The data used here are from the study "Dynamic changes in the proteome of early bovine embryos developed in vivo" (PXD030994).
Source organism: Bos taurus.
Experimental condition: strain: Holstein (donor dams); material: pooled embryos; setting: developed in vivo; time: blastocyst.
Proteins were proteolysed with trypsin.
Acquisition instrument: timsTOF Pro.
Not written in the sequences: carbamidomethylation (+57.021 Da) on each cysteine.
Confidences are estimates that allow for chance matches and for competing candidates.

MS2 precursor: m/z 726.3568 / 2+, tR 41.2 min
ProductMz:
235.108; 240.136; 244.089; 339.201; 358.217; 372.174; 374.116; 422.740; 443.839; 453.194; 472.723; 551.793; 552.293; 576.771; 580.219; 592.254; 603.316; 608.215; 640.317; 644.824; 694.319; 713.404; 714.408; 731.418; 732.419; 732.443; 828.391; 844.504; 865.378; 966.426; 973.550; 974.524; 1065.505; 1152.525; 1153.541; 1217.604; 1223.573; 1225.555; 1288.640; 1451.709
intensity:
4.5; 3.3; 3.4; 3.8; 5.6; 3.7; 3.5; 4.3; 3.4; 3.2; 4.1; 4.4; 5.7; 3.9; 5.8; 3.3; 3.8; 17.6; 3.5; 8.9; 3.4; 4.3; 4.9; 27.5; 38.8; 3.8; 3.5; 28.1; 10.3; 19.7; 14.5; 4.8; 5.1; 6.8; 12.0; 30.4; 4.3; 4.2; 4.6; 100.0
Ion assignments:
y6	731.418
y7	844.504
y8	973.550
y9^2+	551.793
y10	1217.604
y11	1288.640
y11^2+	644.824
b2	235.108
b5	608.215
y6-H2O	713.404
a5	580.219
p	1451.709
EEI internal	372.174
DEE internal	374.116
y9^2+ isotope	552.293
ID: YADEEIPRSPFK
Conf.: high, 99%
Modified residues: none
Chemical formula: C66H98N16O21
Theoretical neutral mass: 1450.7092 Da
Explained intensity: 61%
Bonds covered: 6 of 11
Source protein: Filamin B (FLNB, E1BKX7)
Neutral mass: 1450.699 Da